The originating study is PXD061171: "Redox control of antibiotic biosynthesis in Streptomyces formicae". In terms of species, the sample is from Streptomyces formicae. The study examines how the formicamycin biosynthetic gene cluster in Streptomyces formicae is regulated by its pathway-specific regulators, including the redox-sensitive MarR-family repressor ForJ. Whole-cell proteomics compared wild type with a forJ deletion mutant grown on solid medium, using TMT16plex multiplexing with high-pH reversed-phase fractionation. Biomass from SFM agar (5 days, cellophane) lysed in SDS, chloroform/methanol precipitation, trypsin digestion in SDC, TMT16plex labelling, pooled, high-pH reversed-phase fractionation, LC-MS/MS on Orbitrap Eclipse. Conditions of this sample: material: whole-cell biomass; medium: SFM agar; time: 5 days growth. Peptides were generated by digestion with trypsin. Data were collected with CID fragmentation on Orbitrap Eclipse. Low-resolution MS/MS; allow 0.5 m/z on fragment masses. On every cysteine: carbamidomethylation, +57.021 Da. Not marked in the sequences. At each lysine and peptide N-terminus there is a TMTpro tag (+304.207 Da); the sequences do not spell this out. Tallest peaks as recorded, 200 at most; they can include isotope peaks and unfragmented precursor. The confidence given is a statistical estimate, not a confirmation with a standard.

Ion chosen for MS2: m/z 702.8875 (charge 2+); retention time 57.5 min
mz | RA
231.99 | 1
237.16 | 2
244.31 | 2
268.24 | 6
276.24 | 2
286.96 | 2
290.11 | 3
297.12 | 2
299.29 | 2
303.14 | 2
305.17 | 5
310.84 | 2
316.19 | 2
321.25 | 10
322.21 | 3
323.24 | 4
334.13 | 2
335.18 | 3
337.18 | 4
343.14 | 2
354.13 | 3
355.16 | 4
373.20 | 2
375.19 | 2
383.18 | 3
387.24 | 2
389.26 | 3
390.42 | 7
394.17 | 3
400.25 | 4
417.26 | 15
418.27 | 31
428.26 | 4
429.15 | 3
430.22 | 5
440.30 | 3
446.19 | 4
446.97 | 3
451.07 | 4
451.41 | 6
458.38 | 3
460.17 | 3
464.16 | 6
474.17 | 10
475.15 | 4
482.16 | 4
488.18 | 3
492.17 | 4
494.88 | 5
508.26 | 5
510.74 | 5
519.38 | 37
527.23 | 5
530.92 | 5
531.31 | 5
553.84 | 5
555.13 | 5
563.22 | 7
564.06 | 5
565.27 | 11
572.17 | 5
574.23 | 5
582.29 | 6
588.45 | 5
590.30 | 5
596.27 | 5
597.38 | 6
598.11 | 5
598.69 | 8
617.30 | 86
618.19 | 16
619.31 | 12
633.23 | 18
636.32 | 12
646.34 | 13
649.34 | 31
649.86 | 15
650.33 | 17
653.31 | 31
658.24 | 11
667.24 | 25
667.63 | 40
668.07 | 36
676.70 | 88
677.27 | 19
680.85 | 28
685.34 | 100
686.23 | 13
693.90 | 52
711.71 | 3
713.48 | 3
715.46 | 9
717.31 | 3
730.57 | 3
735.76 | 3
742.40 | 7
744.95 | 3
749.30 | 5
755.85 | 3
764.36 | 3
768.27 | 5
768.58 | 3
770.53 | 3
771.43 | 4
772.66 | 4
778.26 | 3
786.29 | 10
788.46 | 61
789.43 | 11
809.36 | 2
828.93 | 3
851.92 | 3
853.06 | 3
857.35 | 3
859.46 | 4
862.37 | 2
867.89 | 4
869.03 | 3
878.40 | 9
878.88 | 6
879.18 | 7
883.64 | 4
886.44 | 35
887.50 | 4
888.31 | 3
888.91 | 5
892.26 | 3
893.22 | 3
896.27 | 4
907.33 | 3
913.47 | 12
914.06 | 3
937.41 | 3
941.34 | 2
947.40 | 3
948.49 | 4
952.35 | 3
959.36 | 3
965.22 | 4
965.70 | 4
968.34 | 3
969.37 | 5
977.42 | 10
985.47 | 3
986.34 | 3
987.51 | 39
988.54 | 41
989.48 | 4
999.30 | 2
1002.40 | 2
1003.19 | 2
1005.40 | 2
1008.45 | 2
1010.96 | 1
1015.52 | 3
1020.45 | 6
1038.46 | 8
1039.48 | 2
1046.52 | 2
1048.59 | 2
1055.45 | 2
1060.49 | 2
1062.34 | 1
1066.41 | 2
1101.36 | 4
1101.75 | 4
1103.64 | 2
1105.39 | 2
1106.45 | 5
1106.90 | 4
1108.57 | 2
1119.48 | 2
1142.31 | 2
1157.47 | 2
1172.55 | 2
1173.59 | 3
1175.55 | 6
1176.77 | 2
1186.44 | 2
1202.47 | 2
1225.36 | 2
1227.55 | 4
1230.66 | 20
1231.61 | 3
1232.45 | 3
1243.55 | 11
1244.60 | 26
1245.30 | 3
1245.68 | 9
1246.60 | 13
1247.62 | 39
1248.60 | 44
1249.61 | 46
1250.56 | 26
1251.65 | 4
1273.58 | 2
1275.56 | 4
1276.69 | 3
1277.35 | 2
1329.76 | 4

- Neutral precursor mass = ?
  (m/z − 1.00728) × 2 = 1403.760 Da.

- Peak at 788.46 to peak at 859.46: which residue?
  The gap comes to 71.00. The residue that fits is alanine (A), residue mass 71.04.

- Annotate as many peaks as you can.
  400.25  y3-NH3
417.26  y3
418.27  b1
519.38  b2
588.45  a3
617.30  y5
618.19  y5 isotope
693.90  precursor-H2O 2+
788.46  b5
789.43  y7
859.46  b6
886.44  y8
887.50  y8 isotope
987.51  y9
988.54  b7
989.48  b7 isotope
1230.66  b9
1231.61  b9 isotope

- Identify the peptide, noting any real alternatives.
  LTPGDAEIER, probability 0.99

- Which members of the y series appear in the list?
  y3, y5, y7, y8 and y9.